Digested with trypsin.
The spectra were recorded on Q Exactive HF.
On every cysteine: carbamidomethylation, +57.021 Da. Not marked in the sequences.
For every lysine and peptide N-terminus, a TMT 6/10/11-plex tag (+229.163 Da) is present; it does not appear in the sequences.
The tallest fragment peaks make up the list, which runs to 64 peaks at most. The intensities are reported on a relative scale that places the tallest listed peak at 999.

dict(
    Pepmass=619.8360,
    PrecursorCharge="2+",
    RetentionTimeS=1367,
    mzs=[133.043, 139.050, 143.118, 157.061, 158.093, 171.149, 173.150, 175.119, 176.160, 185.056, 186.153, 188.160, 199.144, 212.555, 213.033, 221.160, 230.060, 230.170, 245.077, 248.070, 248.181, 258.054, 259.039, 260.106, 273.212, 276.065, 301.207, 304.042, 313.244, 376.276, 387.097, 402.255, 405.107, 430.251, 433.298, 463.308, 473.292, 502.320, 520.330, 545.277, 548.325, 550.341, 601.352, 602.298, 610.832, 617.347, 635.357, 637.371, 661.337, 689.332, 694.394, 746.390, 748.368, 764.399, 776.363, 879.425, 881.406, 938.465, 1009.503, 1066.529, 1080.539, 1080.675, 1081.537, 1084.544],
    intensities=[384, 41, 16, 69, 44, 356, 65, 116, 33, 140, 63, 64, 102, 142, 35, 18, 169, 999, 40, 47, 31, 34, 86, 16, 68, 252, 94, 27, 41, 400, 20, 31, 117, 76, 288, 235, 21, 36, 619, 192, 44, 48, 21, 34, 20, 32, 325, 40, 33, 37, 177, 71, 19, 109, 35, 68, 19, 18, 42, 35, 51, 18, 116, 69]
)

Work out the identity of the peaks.
mz,ion
230.17,intact tag
376.28,y1
463.31,y2
545.28,b3
694.39,y5
301.21,b1
430.25,b2
273.21,a1
550.34,y3
637.37,y4
689.33,b5
776.36,b6
602.30,b4
661.34,a5
402.26,a2
610.83,precursor-H2O++
748.37,a6
938.47,y7

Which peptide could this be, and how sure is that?
AEDGSSSK
ID confidence: firm
Other possibilities: nothing close

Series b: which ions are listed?
b1, b2, b3, b4, b5 and b6.